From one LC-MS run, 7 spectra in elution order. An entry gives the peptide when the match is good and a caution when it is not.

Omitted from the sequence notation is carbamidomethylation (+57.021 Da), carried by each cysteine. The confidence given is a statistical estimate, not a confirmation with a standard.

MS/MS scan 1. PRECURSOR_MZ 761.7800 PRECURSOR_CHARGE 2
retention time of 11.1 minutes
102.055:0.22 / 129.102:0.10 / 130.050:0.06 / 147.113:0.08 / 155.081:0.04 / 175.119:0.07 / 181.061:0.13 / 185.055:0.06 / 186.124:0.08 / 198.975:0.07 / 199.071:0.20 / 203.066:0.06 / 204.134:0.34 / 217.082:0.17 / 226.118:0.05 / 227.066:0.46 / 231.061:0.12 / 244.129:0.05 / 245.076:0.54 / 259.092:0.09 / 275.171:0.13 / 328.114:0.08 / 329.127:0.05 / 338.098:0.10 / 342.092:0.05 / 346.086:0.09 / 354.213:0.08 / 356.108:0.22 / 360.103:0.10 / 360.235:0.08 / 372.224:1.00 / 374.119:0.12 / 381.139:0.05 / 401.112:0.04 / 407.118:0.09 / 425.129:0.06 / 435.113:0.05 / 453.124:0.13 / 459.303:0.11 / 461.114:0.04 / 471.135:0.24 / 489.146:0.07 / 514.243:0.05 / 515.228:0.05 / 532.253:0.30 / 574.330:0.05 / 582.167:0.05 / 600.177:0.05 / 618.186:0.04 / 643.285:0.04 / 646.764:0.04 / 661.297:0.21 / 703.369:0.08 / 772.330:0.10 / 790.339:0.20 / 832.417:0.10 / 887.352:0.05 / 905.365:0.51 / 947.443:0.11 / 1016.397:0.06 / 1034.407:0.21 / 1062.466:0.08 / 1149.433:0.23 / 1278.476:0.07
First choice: EDEDEDEECPAGK, 99%
Monoisotopic mass: 1521.5413 Da; Precursor mass error: +2.7 ppm; Bonds covered: 11 of 12; Source protein: RNA polymerase II-associated protein 1 (RPAP1, Q9BWH6); Stretches of unproven order: E1-D2
Marked peaks: 102.06 a1+ | 129.10 y1-H2O+ | 147.11 y1+ | 186.12 y2-H2O+ | 204.13 y2+ | 217.08 a2+ | 226.12 int PAG | 227.07 b2-H2O+ | 245.08 b2+ | 259.09 int EE | 275.17 y3+ | 329.13 int CPA | 342.09 int DED-H2O | 354.21 y4-H2O+ | 356.11 b3-H2O+ | 360.10 int DED | 372.22 y4+ | 374.12 b3+ | 471.14 b4-H2O+ | 489.15 b4+ | 515.23 y5-NH3+ | 532.25 y5+ | 600.18 b5-H2O+ | 618.19 b5+ | 643.29 y6-H2O+ | 661.30 y6+ | 772.33 y7-H2O+ | 790.34 y7+ | 887.35 y8-H2O+ | 905.37 y8+ | 1016.40 y9-H2O+ | 1034.41 y9+ | 1149.43 y10+ | 1278.48 y11+
Probable co-eluting peptide: DDDDDDEEDVGKR, 2+, precursor 761.79. Ions: 175.12 y1+ | 231.06 b2+ | 346.09 b3+ | 360.24 y3+ | 459.30 y4+ | 461.11 b4+ | 574.33 y5+ | 703.37 y6+ | 832.42 y7+ | 947.44 y8+ | 1062.47 y9+

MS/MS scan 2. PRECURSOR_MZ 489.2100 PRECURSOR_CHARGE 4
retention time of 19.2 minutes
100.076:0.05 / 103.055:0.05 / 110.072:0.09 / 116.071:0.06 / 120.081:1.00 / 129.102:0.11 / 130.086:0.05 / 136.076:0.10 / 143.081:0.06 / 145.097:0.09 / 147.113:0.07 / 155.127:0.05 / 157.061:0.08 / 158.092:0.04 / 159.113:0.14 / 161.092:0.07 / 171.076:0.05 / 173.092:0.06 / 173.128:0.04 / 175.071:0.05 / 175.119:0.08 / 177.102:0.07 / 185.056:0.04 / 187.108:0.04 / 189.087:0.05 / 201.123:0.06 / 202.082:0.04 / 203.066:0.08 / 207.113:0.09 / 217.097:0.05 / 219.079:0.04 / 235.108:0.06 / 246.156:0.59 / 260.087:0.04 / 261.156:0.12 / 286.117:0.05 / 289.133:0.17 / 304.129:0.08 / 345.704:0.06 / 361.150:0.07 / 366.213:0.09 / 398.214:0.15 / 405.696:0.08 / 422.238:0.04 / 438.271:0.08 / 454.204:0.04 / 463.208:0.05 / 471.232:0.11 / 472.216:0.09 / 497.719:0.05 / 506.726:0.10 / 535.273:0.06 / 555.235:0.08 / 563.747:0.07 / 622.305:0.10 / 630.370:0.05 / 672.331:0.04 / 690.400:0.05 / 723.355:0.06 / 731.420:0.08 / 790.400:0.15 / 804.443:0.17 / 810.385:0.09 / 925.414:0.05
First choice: FSSVSDGFN[+0.9840]SDSTSHHGGK, 85%; else FSSVSDGFNSDSTSHHGGK picked at isotope +1, 15%
The 1 Da shift has two readings: isotope or deamidation.
Monoisotopic mass: 1952.8137 Da; Precursor mass error: -1.4 ppm; Bonds covered: 10 of 18; Source protein: Mediator of RNA polymerase II transcription subunit 13 (MED13, Q9UHV7); Stretches of unproven order: F1-S2, S3-N9
Marked peaks for the leading candidate: 110.07 Imm-H | 120.08 Imm-F | 129.10 y1-H2O+ | 130.09 y1-NH3+ | 147.11 y1+ | 157.06 int SS-H2O | 161.09 int ST-CO | 171.08 int ST-H2O | 175.07 int SS | 185.06 int SD-H2O | 187.11 y2-NH3+ | 189.09 int ST | 203.07 int SD | 207.11 a2+ | 217.10 b2-H2O+ | 235.11 b2+ | 260.09 int SDG | 261.16 y3+ | 304.13 b3-H2O+ | 398.21 y4+ | 405.70 y8++ | 454.20 y9-H2O++ | 463.21 y9++ | 497.72 y10-H2O++ | 506.73 y10++ | 535.27 y5+ | 555.24 y11-H2O++ | 622.31 y6+ | 723.36 y7+ | 810.39 y8+ | 925.41 y9+

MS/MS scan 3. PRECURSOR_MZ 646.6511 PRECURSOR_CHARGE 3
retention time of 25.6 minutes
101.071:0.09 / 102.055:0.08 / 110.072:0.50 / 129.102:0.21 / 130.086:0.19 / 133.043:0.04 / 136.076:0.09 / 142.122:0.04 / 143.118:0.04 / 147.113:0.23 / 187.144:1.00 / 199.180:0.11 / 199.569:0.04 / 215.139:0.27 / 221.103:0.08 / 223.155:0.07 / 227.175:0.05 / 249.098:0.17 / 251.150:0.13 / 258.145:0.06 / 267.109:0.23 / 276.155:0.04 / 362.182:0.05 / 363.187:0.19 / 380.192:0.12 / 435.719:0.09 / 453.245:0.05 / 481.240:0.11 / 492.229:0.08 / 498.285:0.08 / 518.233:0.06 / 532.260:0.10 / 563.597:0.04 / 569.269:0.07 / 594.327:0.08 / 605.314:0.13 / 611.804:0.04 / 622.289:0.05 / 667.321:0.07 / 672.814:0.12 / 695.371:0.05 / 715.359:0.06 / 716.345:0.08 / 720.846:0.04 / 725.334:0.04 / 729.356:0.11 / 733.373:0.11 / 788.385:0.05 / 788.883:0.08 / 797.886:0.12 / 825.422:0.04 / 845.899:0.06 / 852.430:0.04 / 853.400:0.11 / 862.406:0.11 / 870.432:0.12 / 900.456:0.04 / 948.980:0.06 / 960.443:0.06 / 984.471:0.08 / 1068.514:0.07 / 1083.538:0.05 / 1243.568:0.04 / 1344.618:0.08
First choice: TIEHLTCVNHQLESEK, 99%
Monoisotopic mass: 1936.9313 Da; Precursor mass error: +0.1 ppm; Bonds covered: 14 of 15; Source protein: Centrosomal protein of 135 kDa (CEP135, Q66GS9); Stretches of unproven order: T1-I2
Marked peaks: 101.07 Imm-Q | 102.06 Imm-E | 110.07 Imm-H | 129.10 y1-H2O+ | 130.09 y1-NH3+ | 133.04 Imm-C(cam) | 147.11 y1+ | 187.14 a2+ | 215.14 b2+ | 223.16 int HL-CO | 249.10 int EH-H2O | 251.15 int HL | 258.15 y2-H2O+ | 267.11 int EH | 276.16 y2+ | 362.18 int IEH-H2O | 363.19 y3+ | 380.19 int IEH | 435.72 y7++ | 453.25 a4+ | 481.24 b4+ | 492.23 y4+ | 532.26 y13+++ | 594.33 b5+ | 605.31 y5+ | 622.29 y10++ | 667.32 b11++ | 672.81 y11++ | 695.37 b6+ | 715.36 y6-H2O+ | 716.35 y6-NH3+ | 720.85 y12-NH3++ | 729.36 y12++ | 733.37 y6+ | 788.39 b13++ | 788.88 y13-H2O++ | 797.89 y13++ | 853.40 y7-NH3+ | 862.41 y14++ | 870.43 y7+ | 984.47 y8+ | 1068.51 b9+ | 1083.54 y9+ | 1243.57 y10+ | 1344.62 y11+

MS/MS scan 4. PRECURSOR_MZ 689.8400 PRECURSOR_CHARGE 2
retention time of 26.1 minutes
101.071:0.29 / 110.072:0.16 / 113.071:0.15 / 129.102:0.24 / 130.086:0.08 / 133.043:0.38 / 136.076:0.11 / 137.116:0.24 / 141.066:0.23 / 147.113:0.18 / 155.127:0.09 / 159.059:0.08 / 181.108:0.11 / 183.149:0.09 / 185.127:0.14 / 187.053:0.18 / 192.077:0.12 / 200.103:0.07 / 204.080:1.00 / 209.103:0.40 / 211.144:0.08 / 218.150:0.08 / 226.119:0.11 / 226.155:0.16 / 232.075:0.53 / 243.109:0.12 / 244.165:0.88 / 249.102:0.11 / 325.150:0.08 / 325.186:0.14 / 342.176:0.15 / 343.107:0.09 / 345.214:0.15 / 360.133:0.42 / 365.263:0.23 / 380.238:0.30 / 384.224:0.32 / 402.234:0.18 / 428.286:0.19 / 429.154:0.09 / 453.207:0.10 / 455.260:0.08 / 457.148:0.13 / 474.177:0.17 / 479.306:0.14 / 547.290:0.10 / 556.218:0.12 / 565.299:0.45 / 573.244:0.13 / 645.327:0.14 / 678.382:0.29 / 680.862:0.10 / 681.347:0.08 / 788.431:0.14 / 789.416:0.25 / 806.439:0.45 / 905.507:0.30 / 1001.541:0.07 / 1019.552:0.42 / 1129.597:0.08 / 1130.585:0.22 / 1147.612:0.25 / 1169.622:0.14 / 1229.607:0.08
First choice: CAQNVQLYGTPK, 99%
Monoisotopic mass: 1377.6711 Da; Precursor mass error: -4.1 ppm; Bonds covered: 10 of 11; Source protein: Protein FAM76A (FAM76A, Q8TAV0); Stretches of unproven order: C1-A2
Marked peaks: 101.07 Imm-Q | 129.10 y1-H2O+ | 130.09 y1-NH3+ | 133.04 a1+ | 136.08 Imm-Y | 147.11 y1+ | 200.10 int AQ | 204.08 a2+ | 226.16 y2-H2O+ | 232.08 b2+ | 243.11 int QN | 244.17 y2+ | 342.18 int QNV | 343.11 b3-NH3+ | 345.21 y3+ | 360.13 b3+ | 384.22 y4-H2O+ | 402.23 y4+ | 455.26 int NVQL | 457.15 b4-NH3+ | 474.18 b4+ | 547.29 y5-H2O+ | 556.22 b5-NH3+ | 565.30 y5+ | 573.24 b5+ | 678.38 y6+ | 788.43 y7-H2O+ | 789.42 y7-NH3+ | 806.44 y7+ | 905.51 y8+ | 1001.54 y9-H2O+ | 1019.55 y9+ | 1129.60 y10-H2O+ | 1130.59 y10-NH3+ | 1147.61 y10+

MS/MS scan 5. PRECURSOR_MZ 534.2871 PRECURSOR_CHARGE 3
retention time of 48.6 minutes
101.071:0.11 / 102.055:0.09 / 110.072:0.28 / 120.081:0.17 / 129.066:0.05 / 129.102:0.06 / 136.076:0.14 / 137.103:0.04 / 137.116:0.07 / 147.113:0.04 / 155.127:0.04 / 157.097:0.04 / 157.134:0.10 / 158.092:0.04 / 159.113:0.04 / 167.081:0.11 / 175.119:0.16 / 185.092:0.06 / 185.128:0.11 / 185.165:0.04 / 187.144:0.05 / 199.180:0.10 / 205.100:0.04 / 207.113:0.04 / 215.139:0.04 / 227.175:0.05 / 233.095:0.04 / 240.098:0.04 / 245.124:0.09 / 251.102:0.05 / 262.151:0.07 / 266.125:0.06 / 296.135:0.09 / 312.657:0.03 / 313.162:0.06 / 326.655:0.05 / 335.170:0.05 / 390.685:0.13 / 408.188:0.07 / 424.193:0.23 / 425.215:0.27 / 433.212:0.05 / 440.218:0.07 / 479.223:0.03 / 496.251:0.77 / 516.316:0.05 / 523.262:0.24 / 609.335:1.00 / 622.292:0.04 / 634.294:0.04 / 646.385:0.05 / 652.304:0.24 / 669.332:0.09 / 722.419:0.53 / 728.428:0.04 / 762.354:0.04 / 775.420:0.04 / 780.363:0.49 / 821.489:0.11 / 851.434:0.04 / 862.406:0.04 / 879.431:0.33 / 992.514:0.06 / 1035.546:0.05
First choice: SAHQVEQVLLAYSR, 99%
Monoisotopic mass: 1599.8369 Da; Precursor mass error: +1.6 ppm; Bonds covered: 11 of 13; Stretches of unproven order: S1-H3
Marked peaks: 101.07 Imm-Q | 102.06 Imm-E | 110.07 Imm-H | 136.08 Imm-Y | 157.13 int LA-CO | 158.09 y1-NH3+ | 175.12 y1+ | 185.13 int LA | 199.18 int LL-CO | 227.18 int LL | 245.12 y2-NH3+ | 251.10 int YS | 262.15 y2+ | 266.13 int HQ | 296.14 b3+ | 326.66 b6++ | 390.69 b7++ | 408.19 y3-NH3+ | 424.19 b4+ | 425.22 y3+ | 440.22 b8++ | 479.22 y4-NH3+ | 496.25 y4+ | 523.26 b5+ | 609.34 y5+ | 634.29 b6-H2O+ | 652.30 b6+ | 722.42 y6+ | 762.35 b7-H2O+ | 780.36 b7+ | 821.49 y7+ | 851.43 a8+ | 862.41 b8-NH3+ | 879.43 b8+ | 992.51 b9+

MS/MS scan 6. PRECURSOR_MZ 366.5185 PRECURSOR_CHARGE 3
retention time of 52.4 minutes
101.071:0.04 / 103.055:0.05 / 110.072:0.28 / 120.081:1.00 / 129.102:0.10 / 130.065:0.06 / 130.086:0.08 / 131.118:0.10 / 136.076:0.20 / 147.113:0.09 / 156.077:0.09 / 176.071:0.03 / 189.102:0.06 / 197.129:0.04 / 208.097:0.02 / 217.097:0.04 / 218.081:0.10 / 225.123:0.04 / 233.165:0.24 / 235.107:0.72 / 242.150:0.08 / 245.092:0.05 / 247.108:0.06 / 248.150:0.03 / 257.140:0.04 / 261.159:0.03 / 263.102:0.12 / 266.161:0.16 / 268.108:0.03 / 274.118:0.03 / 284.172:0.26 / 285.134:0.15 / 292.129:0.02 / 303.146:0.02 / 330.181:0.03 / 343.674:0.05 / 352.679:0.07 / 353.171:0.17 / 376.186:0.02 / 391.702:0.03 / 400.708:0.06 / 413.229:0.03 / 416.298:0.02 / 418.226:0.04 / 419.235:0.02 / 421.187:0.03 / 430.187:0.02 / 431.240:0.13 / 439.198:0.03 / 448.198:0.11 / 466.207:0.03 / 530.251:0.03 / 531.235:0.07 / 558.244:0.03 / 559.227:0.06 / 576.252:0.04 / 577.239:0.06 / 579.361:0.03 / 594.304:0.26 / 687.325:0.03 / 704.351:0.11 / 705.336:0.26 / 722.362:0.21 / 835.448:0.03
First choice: N[+0.9840]FIQYFHK, 99%
Monoisotopic mass: 1096.5342 Da; Precursor mass error: -0.5 ppm; Bonds covered: 6 of 7; Source protein: Eukaryotic translation initiation factor 3 subunit L (EIF3L, Q9Y262); Stretches of unproven order: N1-F2
Marked peaks: 101.07 Imm-Q | 110.07 Imm-H | 120.08 Imm-F | 129.10 y1-H2O+ | 130.09 y1-NH3+ | 136.08 Imm-Y | 147.11 y1+ | 233.17 int FI-CO | 235.11 a2+ | 242.15 int IQ | 245.09 b2-H2O+ | 257.14 int FH-CO | 261.16 int FI | 263.10 b2+ | 266.16 y2-H2O+ | 284.17 y2+ | 285.13 int FH | 292.13 int QY | 353.17 y5-NH3++ | 376.19 b3+ | 413.23 y3-H2O+ | 418.23 y6++ | 431.24 y3+ | 439.20 int QYF | 448.20 int YFH | 576.25 int QYFH | 594.30 y4+ | 705.34 y5-NH3+ | 722.36 y5+ | 835.45 y6+

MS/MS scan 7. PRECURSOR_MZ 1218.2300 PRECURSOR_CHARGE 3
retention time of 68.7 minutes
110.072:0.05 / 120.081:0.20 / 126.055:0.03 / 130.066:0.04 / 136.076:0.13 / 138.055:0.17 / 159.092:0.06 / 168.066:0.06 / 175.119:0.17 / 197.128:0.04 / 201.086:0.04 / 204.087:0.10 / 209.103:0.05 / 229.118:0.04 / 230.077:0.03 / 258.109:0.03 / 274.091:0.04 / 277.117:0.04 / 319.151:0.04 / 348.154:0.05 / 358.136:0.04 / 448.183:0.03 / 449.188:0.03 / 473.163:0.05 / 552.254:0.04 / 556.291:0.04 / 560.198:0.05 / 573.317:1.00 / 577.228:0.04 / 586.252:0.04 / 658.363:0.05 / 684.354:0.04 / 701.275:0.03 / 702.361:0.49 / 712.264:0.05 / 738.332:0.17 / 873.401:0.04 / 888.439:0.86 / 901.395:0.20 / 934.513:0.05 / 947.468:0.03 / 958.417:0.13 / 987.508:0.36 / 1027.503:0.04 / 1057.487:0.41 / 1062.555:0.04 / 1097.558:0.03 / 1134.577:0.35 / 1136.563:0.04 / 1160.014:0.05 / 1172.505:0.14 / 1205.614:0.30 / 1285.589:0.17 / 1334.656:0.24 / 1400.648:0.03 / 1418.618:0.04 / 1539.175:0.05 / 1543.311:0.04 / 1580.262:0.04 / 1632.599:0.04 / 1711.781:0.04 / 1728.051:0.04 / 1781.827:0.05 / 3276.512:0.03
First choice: HAQGGTWYGVDINNEDIADNFEAFVWEPAMVR picked at isotope +1, 75%; else HAQGGTWYGVDINN[+0.9840]EDIADNFEAFVWEPAMVR, 5%; else HAQGGTWYGVDIN[+0.9840]NEDIADNFEAFVWEPAMVR, 5%
Source protein: T-complex protein 1 subunit eta (CCT7, Q99832)
Marked peaks for the leading candidate: 110.07 Imm-H | 120.08 Imm-F | 136.08 Imm-Y | 159.09 Imm-W | 175.12 y1+ | 201.09 int EA | 209.10 b2+ | 229.12 int DI | 230.08 int DN | 277.12 int FE | 319.15 b3-H2O+ | 348.15 int FEA | 358.14 int NNE | 448.18 int ADNF | 473.16 int NNED | 552.25 b6+ | 556.29 y5-NH3+ | 573.32 y5+ | 684.35 y6-H2O+ | 702.36 y6+ | 738.33 b7+ | 873.40 a8+ | 888.44 y7+ | 901.40 b8+ | 958.42 b9+ | 987.51 y8+ | 1057.49 b10+ | 1134.58 y9+ | 1172.51 b11+ | 1205.61 y10+ | 1285.59 b12+ | 1334.66 y11+ | 1781.83 y15+

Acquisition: Taxon: Homo sapiens. The sample: strain: HEK293; material: cells; extract: total proteome; method: SILAC labelling; fraction: 03. Proteins were proteolysed with trypsin. Fragmentation = HCD.